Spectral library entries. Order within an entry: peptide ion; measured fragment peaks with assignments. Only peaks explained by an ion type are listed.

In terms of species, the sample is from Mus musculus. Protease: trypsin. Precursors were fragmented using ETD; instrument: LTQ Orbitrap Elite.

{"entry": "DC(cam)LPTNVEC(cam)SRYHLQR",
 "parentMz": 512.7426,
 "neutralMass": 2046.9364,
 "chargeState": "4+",
 "mz_values": [159.101, 175.119, 287.161, 293.092, 400.245, 428.738, 472.255, 537.305, 553.322, 604.277, 616.791, 700.369, 718.321, 723.349, 817.391, 825.367, 857.472, 878.943, 881.904, 882.401, 945.935, 946.436, 1106.460, 1193.496, 1233.591, 1446.693],
 "intensity_values": [448, 64, 128, 378, 231, 256, 181, 82, 44, 163, 173, 132, 91, 152, 134, 229, 95, 309, 105, 150, 558, 999, 116, 187, 45, 56],
 "label": ["z1+", "y1+", "z2+", "c2+", "z3+", "z6++", "z7++", "z4+", "y4+", "c5+", "z9++", "z5+", "c6+", "z11++", "c7+", "c13++", "z6+H+", "z14++", "c14++", "c14++ 13C", "c15++", "c8+", "c9+", "c10+", "z9+H+", "z11+H+"]}
Assignment confidence: confident

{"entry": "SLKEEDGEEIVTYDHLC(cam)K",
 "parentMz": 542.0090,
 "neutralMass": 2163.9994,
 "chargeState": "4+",
 "mz_values": [346.247, 404.209, 475.293, 566.791, 604.331, 631.309, 656.303, 674.336, 695.827, 776.381, 781.857, 846.371, 881.916, 905.420, 910.893, 938.443, 974.926, 1018.477, 1624.748, 1692.746],
 "intensity_values": [298, 174, 287, 146, 218, 162, 131, 156, 288, 325, 180, 184, 139, 170, 198, 139, 131, 307, 999, 113],
 "label": ["c3+", "z3+", "c4+", "z9++", "c5+", "z10++", "z5+", "c12++", "z11++", "c7+", "z13++", "z14++", "c15++", "c8+", "z15++", "c16++", "z16++", "c17++", "c14-H+", "z14+H+"]}
Assignment confidence: confident

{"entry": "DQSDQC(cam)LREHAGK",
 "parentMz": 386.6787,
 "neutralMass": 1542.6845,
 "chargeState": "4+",
 "mz_values": [131.095, 259.155, 348.153, 396.211, 463.182, 525.263, 541.771, 591.234, 599.285, 643.785],
 "intensity_values": [624, 410, 965, 656, 727, 762, 632, 506, 999, 521],
 "label": ["z1+", "z3+", "c3+", "z4+", "c4+", "z5+", "z9++", "c5+", "z10++", "c10++"]}
Assignment confidence: confident

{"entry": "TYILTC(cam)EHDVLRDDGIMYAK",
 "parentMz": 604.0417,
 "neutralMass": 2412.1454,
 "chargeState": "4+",
 "mz_values": [365.195, 381.213, 496.235, 508.317, 526.754, 583.294, 609.358, 632.829, 666.342, 690.342, 758.877, 759.890, 781.369, 817.404, 874.918, 875.423, 896.392, 953.932, 954.438, 959.969, 1025.492, 1035.495, 1053.507, 1107.020, 1150.526, 1166.595, 1249.589, 1380.683, 1517.748],
 "intensity_values": [442, 155, 452, 288, 231, 325, 343, 412, 288, 840, 313, 999, 647, 696, 252, 410, 776, 157, 205, 401, 293, 833, 170, 182, 453, 155, 211, 354, 176],
 "label": ["z3+", "y3+", "z4+", "c4+", "z9++", "z10++", "c5+", "z11++", "z6+", "z12++", "z13++", "c12++", "z7+", "c13++", "c14++", "c14++ 13C", "z8+", "z16++", "z16++ 13C", "c16++", "c17++", "c8+", "z9+H+", "c18++", "c9+", "z10+H+", "c10+", "z12+H+", "z13+H+"]}
Assignment confidence: fairly confident

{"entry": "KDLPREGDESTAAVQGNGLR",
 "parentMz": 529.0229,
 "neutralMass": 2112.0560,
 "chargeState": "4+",
 "mz_values": [146.130, 159.101, 261.157, 272.185, 329.207, 407.232, 443.250, 444.259, 464.748, 471.295, 485.765, 500.272, 516.292, 572.786, 593.803, 623.308, 627.398, 644.348, 651.316, 658.827, 679.827, 727.401, 743.881, 756.438, 798.439, 807.909, 813.460, 822.401, 836.422, 869.477, 893.445, 921.957, 927.470, 928.482, 970.522, 978.498, 1144.565, 1186.595, 1187.601, 1301.633, 1302.632, 1644.806, 1645.803, 1671.832],
 "intensity_values": [90, 600, 303, 262, 291, 94, 999, 254, 191, 380, 125, 96, 251, 432, 341, 370, 478, 123, 526, 367, 132, 158, 468, 197, 419, 143, 734, 329, 923, 349, 228, 198, 209, 591, 330, 742, 169, 152, 288, 117, 375, 113, 134, 119],
 "label": ["c1+", "z1+", "c2+", "z2+", "z3+", "c7++", "z4+", "z4+H+", "c8++", "c4+", "z10++", "z5+", "y5+", "c10++", "z12++", "c11++", "c5+", "y6+", "z13++", "c12++", "z14++", "z7+", "c14++", "c6+", "z8+", "c15++", "c7+", "z16++", "c16++", "z9+", "c17++", "c18++", "z18++", "c8+", "z10+", "c19++", "c10+", "z12+", "z12+H+", "z13+", "z13+H+", "z16+H+", "z16+H+ 13C", "c16+"]}
Assignment confidence: confident